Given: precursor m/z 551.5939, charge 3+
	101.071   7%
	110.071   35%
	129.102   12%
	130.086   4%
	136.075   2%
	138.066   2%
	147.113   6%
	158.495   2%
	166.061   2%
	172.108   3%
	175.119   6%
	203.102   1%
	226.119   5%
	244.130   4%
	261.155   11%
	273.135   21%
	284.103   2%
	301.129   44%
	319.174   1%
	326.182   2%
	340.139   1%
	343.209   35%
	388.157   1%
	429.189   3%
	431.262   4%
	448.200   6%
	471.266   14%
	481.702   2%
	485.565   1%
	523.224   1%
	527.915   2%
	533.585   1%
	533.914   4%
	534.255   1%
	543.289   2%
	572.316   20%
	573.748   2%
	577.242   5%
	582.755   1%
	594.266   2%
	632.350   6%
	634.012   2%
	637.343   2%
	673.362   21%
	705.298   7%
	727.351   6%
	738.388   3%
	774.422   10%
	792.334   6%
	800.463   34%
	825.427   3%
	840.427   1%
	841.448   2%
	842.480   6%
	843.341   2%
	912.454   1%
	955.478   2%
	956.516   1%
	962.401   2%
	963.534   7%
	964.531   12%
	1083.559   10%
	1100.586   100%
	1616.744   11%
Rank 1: YHFEQSSTTTQPAR (99%)
Chemical formula: C71H105N21O25; Calculated monoisotopic mass: 1651.7590 Da; Bond coverage: 10 of 13; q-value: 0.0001; Protein: Cytochrome bd-I ubiquinol oxidase subunit 1 (cydA, P0ABJ9); Neutral mass: 1651.760 Da; Order not fixed by the main ion series: Y1-H2, S7-T8, P12-A13
Explained peaks: 101.071 -> immonium Q; 110.071 -> immonium H; 136.075 -> immonium Y; 172.108 -> y3(2+); 175.119 -> y1; 203.102 -> internal TT; 226.119 -> internal QP; 273.135 -> a2; 301.129 -> b2; 326.182 -> y3-17; 343.209 -> y3; 388.157 -> b6-17(2+); 448.200 -> b3; 471.266 -> y4; 481.702 -> b8-18(2+); 572.316 -> y5; 577.242 -> b4; 582.755 -> b10-18(2+); 673.362 -> y6; 705.298 -> b5; 792.334 -> b6; 962.401 -> b8-18

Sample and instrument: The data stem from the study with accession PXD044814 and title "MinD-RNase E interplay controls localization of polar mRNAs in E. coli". The origin of the sample is Escherichia coli. Minicells purified and lysed; anti-GFP pull-down of MS2-GFP-bound mRNA-protein complexes; on-bead trypsin digestion, C18 stage tips; nano-UPLC (Easy-nLC1000) 240-min gradient on Q Exactive Plus, HCD; MaxQuant/Perseus analysis. Conditions of this sample: strain: chi1488 (minicell-producing); material: minicells (cell poles); extract: anti-GFP pull-down of MS2-GFP-bound RNA, on-bead tryptic digest. Peptides were produced with trypsin as the protease. Acquired on Q Exactive Plus. The software merged each recognised isotope cluster into one peak at charge 1.